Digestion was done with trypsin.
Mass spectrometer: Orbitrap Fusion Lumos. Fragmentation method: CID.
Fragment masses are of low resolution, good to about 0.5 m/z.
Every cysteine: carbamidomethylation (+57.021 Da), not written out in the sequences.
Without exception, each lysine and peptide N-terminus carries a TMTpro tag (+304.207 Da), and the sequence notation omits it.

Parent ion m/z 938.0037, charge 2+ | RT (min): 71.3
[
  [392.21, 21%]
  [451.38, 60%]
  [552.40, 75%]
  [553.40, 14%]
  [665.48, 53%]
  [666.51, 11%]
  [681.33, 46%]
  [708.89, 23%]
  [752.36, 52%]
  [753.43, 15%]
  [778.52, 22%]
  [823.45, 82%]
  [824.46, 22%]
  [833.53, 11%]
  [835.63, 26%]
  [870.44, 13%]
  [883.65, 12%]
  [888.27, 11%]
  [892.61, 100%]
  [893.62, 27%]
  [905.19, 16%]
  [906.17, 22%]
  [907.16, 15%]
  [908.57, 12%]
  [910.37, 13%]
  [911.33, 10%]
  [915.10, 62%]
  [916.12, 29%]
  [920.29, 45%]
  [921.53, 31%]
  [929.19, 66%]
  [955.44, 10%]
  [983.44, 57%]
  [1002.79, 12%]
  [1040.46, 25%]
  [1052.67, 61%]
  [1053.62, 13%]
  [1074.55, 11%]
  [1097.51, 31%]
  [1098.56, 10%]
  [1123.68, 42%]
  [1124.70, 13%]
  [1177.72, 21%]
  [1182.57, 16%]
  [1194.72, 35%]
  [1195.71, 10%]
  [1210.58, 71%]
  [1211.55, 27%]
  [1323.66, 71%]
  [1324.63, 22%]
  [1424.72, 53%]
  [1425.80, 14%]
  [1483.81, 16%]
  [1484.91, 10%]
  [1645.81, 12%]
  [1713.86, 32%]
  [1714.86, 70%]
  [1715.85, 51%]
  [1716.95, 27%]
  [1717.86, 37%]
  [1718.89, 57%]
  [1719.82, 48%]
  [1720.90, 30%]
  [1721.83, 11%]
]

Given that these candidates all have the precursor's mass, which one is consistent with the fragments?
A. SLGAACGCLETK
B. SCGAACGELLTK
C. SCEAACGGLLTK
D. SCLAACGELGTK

Candidate C: SCEAACGGLLTK.

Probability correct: 99%
Explained peaks: 892.61 is y6, 823.45 is b5, 552.40 is y2, 1210.58 is b9, 1323.66 is y10 or b10, 929.19 is prec-H2O^2+, 1052.67 is y7, 451.38 is y1, 983.44 is b6, 1424.72 is b11, 665.48 is y3, 752.36 is b4, 681.33 is b3, 1123.68 is y8, 1194.72 is y9, 1097.51 is b8, 1211.55 is b9 M+1, 893.62 is y6 M+1, 835.63 is y5, 1040.46 is b7, 778.52 is y4, 824.46 is b5 M+1, 1177.72 is y9-NH3, 392.21 is b1, 1182.57 is a9, 1483.81 is y11, 753.43 is b4 M+1, 553.40 is y2 M+1, 1425.80 is b11 M+1, 1124.70 is y8 M+1, 1053.62 is y7 M+1, 666.51 is y3 M+1, 1484.91 is y11 M+1, 1195.71 is y9 M+1, 1098.56 is b8 M+1, 955.44 is a6